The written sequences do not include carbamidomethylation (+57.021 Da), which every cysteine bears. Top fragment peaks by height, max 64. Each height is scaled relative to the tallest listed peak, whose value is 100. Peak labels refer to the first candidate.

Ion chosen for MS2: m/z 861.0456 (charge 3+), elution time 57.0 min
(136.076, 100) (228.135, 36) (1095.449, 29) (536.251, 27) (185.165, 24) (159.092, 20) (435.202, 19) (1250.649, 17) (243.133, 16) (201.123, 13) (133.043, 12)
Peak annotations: 133.043 immonium C(cam), 136.076 immonium Y, 159.092 immonium W, 228.135 b2, 243.133 internal EL, 435.202 y3, 536.251 y4, 1095.449 y9
Top hit: VQFFCNEGYELVGDNSWTCQK
Reliability: about even

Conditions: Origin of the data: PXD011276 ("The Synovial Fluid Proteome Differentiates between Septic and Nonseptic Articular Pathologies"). Taxon: Equus caballus. Synovial fluid treated with hyaluronidase, low-abundance proteins enriched with ProteoMiner beads, on-bead trypsin digestion with RapiGest; nano-LC C18 2 h gradient, Q Exactive HF positive DDA top12 HCD; Progenesis QI label-free quantification. Conditions of this sample: material: synovial fluid; health: osteochondrosis; extract: ProteoMiner low-abundance protein enrichment, on-bead tryptic digest. Protease: trypsin.